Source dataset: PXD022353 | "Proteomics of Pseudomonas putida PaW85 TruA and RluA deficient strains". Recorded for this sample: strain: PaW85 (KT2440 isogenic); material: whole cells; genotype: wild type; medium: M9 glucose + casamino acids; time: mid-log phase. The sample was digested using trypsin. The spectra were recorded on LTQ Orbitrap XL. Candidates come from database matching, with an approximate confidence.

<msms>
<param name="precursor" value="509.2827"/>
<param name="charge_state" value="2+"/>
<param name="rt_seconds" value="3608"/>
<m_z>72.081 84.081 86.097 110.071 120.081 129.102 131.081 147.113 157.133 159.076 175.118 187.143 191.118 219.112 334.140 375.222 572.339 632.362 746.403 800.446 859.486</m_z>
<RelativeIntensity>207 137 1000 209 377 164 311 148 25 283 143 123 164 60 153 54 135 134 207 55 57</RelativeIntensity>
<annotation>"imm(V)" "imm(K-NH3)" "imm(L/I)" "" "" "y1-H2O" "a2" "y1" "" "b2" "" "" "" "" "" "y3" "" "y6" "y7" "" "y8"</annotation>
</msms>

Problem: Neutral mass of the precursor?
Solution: The neutral mass is 1016.551 Da, from (m/z − 1.00728) × 2.

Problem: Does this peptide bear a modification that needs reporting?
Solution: No modification to report.

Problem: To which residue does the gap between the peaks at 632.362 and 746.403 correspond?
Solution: The gap amounts to 114.041; the matching residue is asparagine (N) at residue mass 114.043.

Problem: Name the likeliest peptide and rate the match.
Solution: SALNSAVVEK - 99%

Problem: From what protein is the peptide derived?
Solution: ATP-binding protein Uup (uup, Q88L06), residues 544 to 553.

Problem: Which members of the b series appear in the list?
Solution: b2.

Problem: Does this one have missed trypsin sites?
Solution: Missed sites: 0.

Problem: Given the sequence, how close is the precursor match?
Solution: Error +0.6 ppm vs. calculated m/z 509.2824.